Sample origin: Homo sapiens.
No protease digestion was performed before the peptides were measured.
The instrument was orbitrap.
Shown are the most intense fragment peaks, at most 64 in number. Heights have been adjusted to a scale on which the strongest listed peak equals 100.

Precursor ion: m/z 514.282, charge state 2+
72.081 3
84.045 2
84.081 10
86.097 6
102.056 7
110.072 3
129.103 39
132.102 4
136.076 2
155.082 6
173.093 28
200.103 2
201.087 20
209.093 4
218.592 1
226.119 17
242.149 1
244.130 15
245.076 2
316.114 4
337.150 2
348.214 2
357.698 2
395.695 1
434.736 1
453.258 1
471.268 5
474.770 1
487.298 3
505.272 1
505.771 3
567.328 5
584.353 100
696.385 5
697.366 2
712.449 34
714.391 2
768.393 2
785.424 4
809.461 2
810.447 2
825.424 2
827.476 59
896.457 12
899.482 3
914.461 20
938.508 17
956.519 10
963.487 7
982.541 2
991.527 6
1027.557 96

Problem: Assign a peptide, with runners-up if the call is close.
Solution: AEDKPRAQL (99%)

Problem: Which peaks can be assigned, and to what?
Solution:
| m/z | ion |
|---|---|
| 84.045 | imm. E-H2O |
| 84.081 | imm. K-NH3 |
| 86.097 | imm. L/I |
| 102.056 | imm. E |
| 132.102 | y1 |
| 173.093 | a2 |
| 200.103 | AQ internal |
| 201.087 | b2 |
| 242.149 | y2-H2O |
| 244.130 | DK internal |
| 245.076 | ED internal |
| 316.114 | b3 |
| 348.214 | y6-NH3++ |
| 453.258 | PRAQ internal |
| 487.298 | y4 |
| 505.272 | precursor-H2O++ |
| 505.771 | precursor-NH3++ |
| 567.328 | y5-NH3 |
| 584.353 | y5 |
| 697.366 | b6 |
| 712.449 | y6 |
| 809.461 | y7-H2O |
| 810.447 | y7-NH3 |
| 827.476 | y7 |
| 896.457 | b8 |
| 938.508 | y8-H2O |
| 956.519 | y8 |
| 1027.557 | precursor |

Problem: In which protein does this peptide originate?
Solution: RNA polymerase II elongation factor ELL (ELL, P55199), residues 462 to 470.